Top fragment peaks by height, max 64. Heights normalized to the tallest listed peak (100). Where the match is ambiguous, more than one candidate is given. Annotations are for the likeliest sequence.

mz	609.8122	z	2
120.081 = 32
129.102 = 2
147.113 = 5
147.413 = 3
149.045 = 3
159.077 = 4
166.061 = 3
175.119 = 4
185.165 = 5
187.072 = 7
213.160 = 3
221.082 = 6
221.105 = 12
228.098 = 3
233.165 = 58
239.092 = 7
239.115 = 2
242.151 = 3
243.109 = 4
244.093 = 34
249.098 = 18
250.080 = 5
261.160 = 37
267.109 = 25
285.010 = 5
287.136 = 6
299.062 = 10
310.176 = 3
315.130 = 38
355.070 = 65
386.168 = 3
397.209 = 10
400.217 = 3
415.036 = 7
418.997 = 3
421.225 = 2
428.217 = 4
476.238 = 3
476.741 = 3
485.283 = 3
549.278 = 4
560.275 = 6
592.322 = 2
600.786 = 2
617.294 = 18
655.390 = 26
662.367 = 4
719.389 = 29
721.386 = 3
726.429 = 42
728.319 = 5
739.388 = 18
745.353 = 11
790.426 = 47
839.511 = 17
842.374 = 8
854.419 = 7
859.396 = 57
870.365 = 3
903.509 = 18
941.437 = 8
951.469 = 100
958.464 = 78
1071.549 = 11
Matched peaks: 147.113 is y1; 310.176 is y2; 397.209 is y3; 560.275 is y4; 617.294 is y5; 745.353 is y6; 859.396 is y7; 958.464 is y8; 1071.549 is y9; 261.160 is b2; 129.102 is y1-H2O; 842.374 is y7-NH3; 941.437 is y8-NH3; 233.165 is a2; 120.081 is immonium F
Peptide matches:
1. FLVNQGYSYK 99%
Precursor error: +1.5 ppm
Explained intensity: 35%

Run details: Organisms in this study: Spodoptera frugiperda and Trichoplusia ni. Sample details: strain: High Five; material: cells; extract: tryptic peptides, high pH reversed-phase prefractionated; method: MaxQuant Andromeda peak list, HCD FTMS. Peptides were produced with trypsin as the protease. The peak lists were processed by MaxQuant, which moves fragments of known charge to their 1+ m/z.